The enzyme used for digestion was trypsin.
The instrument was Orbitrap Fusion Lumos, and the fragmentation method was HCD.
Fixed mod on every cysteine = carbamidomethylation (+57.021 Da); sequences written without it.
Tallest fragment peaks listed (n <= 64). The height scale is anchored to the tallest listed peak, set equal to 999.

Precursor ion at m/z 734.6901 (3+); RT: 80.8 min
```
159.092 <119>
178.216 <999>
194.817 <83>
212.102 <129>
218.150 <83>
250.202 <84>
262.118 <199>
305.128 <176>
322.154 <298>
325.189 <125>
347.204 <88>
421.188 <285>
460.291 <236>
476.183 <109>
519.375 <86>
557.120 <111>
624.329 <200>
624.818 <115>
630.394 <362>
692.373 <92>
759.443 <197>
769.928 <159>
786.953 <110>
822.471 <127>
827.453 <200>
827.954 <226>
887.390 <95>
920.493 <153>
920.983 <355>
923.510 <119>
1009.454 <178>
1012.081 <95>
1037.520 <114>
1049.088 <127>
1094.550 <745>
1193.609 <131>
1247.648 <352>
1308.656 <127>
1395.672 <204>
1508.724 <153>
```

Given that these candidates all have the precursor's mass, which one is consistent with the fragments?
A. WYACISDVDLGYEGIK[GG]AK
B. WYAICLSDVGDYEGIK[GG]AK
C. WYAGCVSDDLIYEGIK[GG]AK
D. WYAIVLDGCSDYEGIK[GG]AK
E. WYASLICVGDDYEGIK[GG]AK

WYAICLSDVGDYEGIK[GG]AK (B). For the b and y ions, the match counts are 5 for A, 11 for B, 5 for C, 6 for D and 7 for E.

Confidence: 95%
Fragment matches: immonium W at 159.092; y2 at 218.150; a2 at 322.154; b3 at 421.188; y3 at 460.291; internal CLSD at 476.183; y5 at 630.394; y6 at 759.443; b8 at 1009.454; y8 at 1037.520; y9 at 1094.550; y10 at 1193.609; y11 at 1308.656; y12 at 1395.672